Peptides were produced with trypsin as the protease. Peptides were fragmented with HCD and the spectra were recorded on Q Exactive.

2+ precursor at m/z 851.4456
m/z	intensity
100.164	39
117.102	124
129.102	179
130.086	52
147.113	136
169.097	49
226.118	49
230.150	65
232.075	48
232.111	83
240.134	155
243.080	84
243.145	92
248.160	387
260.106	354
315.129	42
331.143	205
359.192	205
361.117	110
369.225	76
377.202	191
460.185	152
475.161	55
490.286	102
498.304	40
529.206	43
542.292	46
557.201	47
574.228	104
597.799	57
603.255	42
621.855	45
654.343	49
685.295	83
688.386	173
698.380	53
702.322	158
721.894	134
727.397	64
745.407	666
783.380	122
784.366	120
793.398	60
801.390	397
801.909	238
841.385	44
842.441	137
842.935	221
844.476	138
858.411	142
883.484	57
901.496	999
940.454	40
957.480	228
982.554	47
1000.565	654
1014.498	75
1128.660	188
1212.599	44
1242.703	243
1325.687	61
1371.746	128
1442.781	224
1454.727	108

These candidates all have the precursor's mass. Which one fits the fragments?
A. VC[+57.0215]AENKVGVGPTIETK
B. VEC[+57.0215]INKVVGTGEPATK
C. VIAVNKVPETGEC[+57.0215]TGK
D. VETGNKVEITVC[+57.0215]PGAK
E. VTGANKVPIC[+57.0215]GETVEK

Best fit: A
Matched b and y fragment ions: 28 for A, 4 for B, 2 for C, 2 for D and 2 for E.

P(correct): 0.99
Ion assignments:
| m/z | ion |
|---|---|
| 129.10 | y_1-H2O |
| 130.09 | y_1-NH3 |
| 147.11 | y_1 |
| 230.15 | y_2-H2O |
| 232.08 | C[+57.0215]A internal |
| 232.11 | a_2 |
| 243.15 | NK internal |
| 248.16 | y_2 |
| 260.11 | b_2 |
| 315.13 | AEN internal |
| 331.14 | b_3 |
| 359.19 | y_3-H2O |
| 361.12 | C[+57.0215]AE internal |
| 377.20 | y_3 |
| 460.19 | b_4 |
| 475.16 | C[+57.0215]AEN internal |
| 490.29 | y_4 |
| 557.20 | b_5-NH3 |
| 574.23 | b_5 |
| 597.80 | b_12-H2O++ |
| 621.86 | y_12++ |
| 654.34 | b_13-H2O++ |
| 685.30 | b_6-NH3 |
| 688.39 | y_6 |
| 702.32 | b_6 |
| 721.89 | y_14++ |
| 727.40 | y_7-H2O |
| 745.41 | y_7 |
| 783.38 | b_7-H2O |
| 784.37 | b_7-NH3 |
| 793.40 | y_15-NH3++ |
| 801.39 | b_7 |
| 801.91 | y_15++ |
| 841.39 | b_8-NH3 |
| 842.44 | parent-H2O++ |
| 842.94 | parent-NH3++ |
| 844.48 | y_8 |
| 858.41 | b_8 |
| 883.48 | y_9-H2O |
| 901.50 | y_9 |
| 940.45 | b_9-NH3 |
| 957.48 | b_9 |
| 982.55 | y_10-H2O |
| 1000.57 | y_10 |
| 1014.50 | b_10 |
| 1128.66 | y_11 |
| 1212.60 | b_12 |
| 1242.70 | y_12 |
| 1325.69 | b_13 |
| 1371.75 | y_13 |
| 1442.78 | y_14 |
| 1454.73 | b_14 |